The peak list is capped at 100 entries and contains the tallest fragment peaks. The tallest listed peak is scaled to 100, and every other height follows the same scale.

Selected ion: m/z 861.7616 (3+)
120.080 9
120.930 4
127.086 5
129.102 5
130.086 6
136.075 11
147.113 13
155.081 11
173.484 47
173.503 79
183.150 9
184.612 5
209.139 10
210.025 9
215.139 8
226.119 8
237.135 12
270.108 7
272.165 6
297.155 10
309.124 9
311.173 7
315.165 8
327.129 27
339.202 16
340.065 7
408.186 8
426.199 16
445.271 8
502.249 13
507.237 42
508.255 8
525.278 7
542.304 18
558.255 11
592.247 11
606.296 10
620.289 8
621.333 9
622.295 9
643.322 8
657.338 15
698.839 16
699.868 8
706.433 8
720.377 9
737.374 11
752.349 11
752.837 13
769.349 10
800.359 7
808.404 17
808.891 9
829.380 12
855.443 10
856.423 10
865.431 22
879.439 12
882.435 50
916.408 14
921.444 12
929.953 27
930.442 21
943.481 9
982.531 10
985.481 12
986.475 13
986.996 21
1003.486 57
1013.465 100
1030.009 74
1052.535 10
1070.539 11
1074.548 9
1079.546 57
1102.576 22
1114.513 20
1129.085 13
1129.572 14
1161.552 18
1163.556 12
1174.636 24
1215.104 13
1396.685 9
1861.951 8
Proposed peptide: none found
Measured neutral mass: 2582.263 Da

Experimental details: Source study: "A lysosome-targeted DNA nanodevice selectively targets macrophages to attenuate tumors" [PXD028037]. Sample source (organism): Mus musculus. Proteins were subjected to digestion with trypsin. The spectra come from Orbitrap Fusion Lumos, and fragmentation was by HCD.